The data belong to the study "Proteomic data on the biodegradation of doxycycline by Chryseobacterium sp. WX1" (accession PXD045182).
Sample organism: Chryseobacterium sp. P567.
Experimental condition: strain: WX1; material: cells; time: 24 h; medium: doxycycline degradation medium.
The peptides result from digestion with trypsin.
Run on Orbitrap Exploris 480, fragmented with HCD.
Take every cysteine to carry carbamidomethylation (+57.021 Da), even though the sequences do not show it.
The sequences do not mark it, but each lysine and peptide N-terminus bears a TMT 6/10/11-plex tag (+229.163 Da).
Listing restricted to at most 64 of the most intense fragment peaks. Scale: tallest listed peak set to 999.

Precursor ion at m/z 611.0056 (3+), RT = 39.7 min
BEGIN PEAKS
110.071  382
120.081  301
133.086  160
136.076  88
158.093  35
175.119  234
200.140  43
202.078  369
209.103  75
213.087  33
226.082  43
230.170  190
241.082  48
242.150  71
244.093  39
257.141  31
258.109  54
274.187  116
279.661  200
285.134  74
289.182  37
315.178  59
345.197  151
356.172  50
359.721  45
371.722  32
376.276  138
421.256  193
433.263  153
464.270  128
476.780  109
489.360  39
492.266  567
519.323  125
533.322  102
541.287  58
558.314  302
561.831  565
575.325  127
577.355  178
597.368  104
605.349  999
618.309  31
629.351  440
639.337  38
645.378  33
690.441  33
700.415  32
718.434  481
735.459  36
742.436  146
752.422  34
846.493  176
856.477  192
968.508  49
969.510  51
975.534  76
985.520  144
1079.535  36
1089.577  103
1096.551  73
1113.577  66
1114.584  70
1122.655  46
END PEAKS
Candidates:
1. DFILQENLAHFVR: 99%
Modifications: only the fixed ones
Mass error: -2.3 ppm
Matched intensity: 71%
Cleavages seen: 12 of 12
Termini: one end was not made by the enzyme
Ions assigned: 605.35 b3+; 492.27 b2+; 718.43 b4+; 629.35 y5+; 110.07 imm H; 558.31 y4+; 120.08 imm F; 175.12 y1+; 279.66 y4++; 421.26 y3+; 856.48 y7+; 230.17 cleaved tag; 577.36 a3+; 846.49 b5+; 345.20 b1+; 742.44 y6+; 985.52 y8+; 464.27 a2+; 274.19 y2+; 1089.58 b7+; 975.53 b6+; 209.10 int AH; 285.13 int HF; 1096.55 y9-NH3+; 242.15 int LQ; 1114.58 y9+ iso1; 1113.58 y9+; 315.18 y5++; 541.29 y4-NH3+; 258.11 int QE; 356.17 int AHF; 226.08 int EN-H2O; 244.09 int EN; 158.09 y1-NH3+; 690.44 a4+; 371.72 y6++; 257.14 int HF-CO